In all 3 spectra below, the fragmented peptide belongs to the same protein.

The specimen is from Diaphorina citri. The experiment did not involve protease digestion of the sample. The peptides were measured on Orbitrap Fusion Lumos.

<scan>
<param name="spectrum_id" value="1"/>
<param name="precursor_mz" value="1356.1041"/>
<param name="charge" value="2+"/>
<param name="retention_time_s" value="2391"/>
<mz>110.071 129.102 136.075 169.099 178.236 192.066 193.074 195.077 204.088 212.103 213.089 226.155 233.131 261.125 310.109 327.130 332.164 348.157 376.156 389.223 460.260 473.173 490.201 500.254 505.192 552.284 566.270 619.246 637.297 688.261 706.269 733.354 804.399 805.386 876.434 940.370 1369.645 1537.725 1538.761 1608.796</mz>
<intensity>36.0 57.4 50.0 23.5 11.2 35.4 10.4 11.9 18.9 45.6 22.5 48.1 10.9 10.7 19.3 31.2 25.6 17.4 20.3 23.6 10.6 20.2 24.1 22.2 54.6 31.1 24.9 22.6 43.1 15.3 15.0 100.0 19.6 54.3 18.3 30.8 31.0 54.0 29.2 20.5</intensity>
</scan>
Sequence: NPDYESYAYAPAPYAYAAPKYYY [very strong, 99%]
Fragment ions: {"Imm-Y": 136.08, "AP internal": 169.10, "b2-17": 195.08, "b2": 212.10, "PD internal": 213.09, "PK internal": 226.16, "PY-28 internal": 233.13, "PY internal": 261.13, "b3-17": 310.11, "b3": 327.13, "YAP internal": 332.16, "APKY internal": 460.26, "b4-17": 473.17, "b4": 490.20, "PAPYA internal": 500.25, "PDYE internal": 505.19, "PKYY internal": 552.28, "b5": 619.25, "PYAYAA internal": 637.30, "b6-18": 688.26, "b6": 706.27, "y5": 733.35, "y6": 804.40, "b8": 940.37, "y11": 1369.65, "y13": 1537.73, "y14": 1608.80}

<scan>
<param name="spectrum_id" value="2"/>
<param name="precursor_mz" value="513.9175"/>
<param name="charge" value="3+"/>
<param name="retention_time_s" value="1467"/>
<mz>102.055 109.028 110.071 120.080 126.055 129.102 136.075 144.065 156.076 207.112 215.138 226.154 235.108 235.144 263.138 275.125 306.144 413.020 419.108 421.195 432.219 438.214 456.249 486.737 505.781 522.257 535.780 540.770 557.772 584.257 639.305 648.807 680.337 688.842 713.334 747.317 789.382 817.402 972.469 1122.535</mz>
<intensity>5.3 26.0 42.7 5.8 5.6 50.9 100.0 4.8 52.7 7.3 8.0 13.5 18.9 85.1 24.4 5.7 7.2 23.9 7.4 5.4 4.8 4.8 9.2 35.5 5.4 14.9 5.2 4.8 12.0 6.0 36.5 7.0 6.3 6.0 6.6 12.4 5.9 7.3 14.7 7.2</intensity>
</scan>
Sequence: YVYAAPKYYGAHH [very strong, 99%]
Fragment ions: {"Imm-H": 110.07, "Imm-Y": 136.08, "y1": 156.08, "YA-28 internal": 207.11, "PK internal": 226.15, "YA internal": 235.11, "a2": 235.14, "b2": 263.14, "y2-18": 275.13, "YAA internal": 306.14, "y4": 421.20, "y7(2+)": 438.21, "y8(2+)": 486.74, "y9(2+)": 522.26, "y10(2+)": 557.77, "y5": 584.26, "y11(2+)": 639.31, "PKYYGA internal": 680.34, "y12(2+)": 688.84, "y6": 747.32, "y8": 972.47}

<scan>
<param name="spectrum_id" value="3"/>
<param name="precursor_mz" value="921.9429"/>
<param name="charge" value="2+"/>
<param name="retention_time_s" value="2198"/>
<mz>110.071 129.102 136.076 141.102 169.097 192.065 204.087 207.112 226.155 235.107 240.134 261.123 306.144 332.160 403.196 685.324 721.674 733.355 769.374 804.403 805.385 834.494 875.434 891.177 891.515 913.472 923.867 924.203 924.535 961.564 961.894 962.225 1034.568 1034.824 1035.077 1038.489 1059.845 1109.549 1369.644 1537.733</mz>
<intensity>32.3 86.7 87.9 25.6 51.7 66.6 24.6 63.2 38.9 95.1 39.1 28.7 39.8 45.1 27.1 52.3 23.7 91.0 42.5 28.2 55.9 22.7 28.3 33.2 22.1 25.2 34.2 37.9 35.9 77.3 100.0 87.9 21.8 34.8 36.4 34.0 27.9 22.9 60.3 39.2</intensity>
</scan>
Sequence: AYAPAPYAYAAPKYYY [very strong, 99%]
Fragment ions: {"Imm-Y": 136.08, "AP-28 internal": 141.10, "AP internal": 169.10, "a2": 207.11, "PK internal": 226.16, "b2": 235.11, "APA internal": 240.13, "PY internal": 261.12, "b3": 306.14, "YAP internal": 332.16, "b4": 403.20, "y11(2+)": 685.32, "y5": 733.36, "y13(2+)": 769.37, "b8": 805.39, "y7": 875.43, "y8": 1038.49, "y11": 1369.64, "y13": 1537.73}

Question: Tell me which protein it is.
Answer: Adhesive plaque matrix protein-like (LOC103514031, A0A1S4EHC4).

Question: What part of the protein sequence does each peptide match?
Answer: NPDYESYAYAPAPYAYAAPKYYY (467-489), AYAPAPYAYAAPKYYY (474-489), YVYAAPKYYGAHH (726-738).

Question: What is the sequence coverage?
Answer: 5% of the sequence (36 out of 738 residues).